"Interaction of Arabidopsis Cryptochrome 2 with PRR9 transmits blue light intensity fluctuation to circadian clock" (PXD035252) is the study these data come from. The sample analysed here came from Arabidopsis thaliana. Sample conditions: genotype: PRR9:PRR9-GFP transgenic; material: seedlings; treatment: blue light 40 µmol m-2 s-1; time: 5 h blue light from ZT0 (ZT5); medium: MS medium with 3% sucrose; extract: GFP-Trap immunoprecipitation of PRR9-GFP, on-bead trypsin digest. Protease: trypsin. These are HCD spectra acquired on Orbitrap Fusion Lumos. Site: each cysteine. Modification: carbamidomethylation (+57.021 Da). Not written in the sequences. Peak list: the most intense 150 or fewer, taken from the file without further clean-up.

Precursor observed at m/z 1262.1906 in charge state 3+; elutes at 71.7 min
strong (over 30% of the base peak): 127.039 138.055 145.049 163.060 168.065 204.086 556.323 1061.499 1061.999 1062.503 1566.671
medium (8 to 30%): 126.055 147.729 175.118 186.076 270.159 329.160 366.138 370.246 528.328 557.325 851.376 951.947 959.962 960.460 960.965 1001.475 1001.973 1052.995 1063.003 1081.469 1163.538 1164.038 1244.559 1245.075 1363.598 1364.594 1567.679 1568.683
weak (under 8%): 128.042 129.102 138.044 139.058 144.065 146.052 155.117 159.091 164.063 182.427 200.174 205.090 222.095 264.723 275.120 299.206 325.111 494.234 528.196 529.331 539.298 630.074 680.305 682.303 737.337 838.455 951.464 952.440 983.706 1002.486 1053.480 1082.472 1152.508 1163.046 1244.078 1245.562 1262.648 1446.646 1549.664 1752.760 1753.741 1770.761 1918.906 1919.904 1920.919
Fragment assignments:
y1: 175.118
y4: 494.234
y6: 737.337
y7: 851.376
y9: 1081.469
y10: 1152.508
y12: 1363.598
y12++: 682.303
y13: 1549.664
b3: 299.206
b4: 370.246
b5: 556.323
b8: 838.455
b5-NH3: 539.298
a2: 200.174
a5: 528.328
ox HexNAc fragment: 138.055
ox HexNAc fragment: 144.065
ox HexNAc-2H2O: 168.065
ox HexNAc-H2O: 186.076
ox HexNAc: 204.086
ox HexHexNAc: 366.138
ox Hex2HexNAc: 528.196
Y0++: 959.962
Y1++: 1061.499
Y2++: 1163.046
Y3++: 1244.078
Y0: 1918.906
int(AAW): 329.160
immonium W: 159.091
ox HexNAc fragment 13C: 139.058
ox HexNAc 13C: 205.090
a5 13C: 529.331
b5 13C: 557.325
Y0++ 13C: 960.460
Y0++ 13C2: 960.965
Y1++ 13C: 1061.999
Y1++ 13C2: 1062.503
Y1++ 13C3: 1063.003
y9 13C: 1082.472
Y2++ 13C: 1163.538
Y2++ 13C2: 1164.038
y12 13C: 1364.594
Y0 13C: 1919.904
Y0 13C2: 1920.919
Putative peptide: KVAAWPN[Glycan:HexNAc2Hex9]ATENGWGFDR with an M+1 precursor, probability 0.90
Modified residues: an N-glycan of composition HexNAc2Hex9 on N7
Explained intensity: 63%
Cleavages seen: 9 of 16
Precursor neutral mass: 3783.550 Da (M+1 peak)